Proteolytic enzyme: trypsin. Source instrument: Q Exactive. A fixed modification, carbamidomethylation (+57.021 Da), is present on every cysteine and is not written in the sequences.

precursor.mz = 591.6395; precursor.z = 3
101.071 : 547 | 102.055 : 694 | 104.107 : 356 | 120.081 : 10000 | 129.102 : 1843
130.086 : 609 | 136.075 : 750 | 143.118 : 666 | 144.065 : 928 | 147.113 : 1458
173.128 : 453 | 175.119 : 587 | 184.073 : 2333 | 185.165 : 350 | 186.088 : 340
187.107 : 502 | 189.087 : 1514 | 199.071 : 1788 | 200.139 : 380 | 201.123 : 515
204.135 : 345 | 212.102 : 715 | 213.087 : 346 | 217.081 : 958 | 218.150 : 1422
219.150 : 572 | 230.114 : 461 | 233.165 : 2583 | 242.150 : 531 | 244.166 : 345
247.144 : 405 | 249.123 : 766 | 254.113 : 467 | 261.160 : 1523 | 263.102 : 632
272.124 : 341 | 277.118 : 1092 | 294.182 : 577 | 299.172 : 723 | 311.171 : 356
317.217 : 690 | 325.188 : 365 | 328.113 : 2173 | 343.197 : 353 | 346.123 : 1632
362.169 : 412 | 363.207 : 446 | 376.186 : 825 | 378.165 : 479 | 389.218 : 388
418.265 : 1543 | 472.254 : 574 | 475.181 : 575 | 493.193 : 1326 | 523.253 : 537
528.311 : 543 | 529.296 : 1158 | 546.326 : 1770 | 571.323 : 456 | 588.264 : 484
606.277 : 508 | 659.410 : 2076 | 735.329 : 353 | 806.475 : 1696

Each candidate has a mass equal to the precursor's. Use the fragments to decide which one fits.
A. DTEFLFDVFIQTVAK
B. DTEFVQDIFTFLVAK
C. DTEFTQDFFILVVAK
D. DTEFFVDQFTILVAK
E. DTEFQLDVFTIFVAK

Final answer: A, DTEFLFDVFIQTVAK.

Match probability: 99%
Ion assignments:
- immonium Q, 101.071
- immonium E, 102.055
- immonium F, 120.081
- y1-H2O, 129.102
- y1-NH3, 130.086
- y1, 147.113
- a2, 189.087
- b2-H2O, 199.071
- y2-H2O, 200.139
- y2-NH3, 201.123
- internal QT-H2O, 212.102
- b2, 217.081
- y2, 218.150
- internal VF-CO, 219.150
- internal QT, 230.114
- internal FL-CO, 233.165
- internal IQ, 242.150
- internal VF, 247.144
- internal EF-CO, 249.123
- internal FL, 261.160
- internal FD, 263.102
- internal EF, 277.118
- y3, 317.217
- internal IQT-H2O, 325.188
- b3-H2O, 328.113
- internal IQT, 343.197
- b3, 346.123
- internal FDV, 362.169
- internal LFD, 376.186
- internal TEF, 378.165
- internal FIQ, 389.218
- y4, 418.265
- b4-H2O, 475.181
- b4, 493.193
- internal FLFD, 523.253
- y5-H2O, 528.311
- y5-NH3, 529.296
- y5, 546.326
- b5-H2O, 588.264
- b5, 606.277
- y6, 659.410
- b6-H2O, 735.329
- y7, 806.475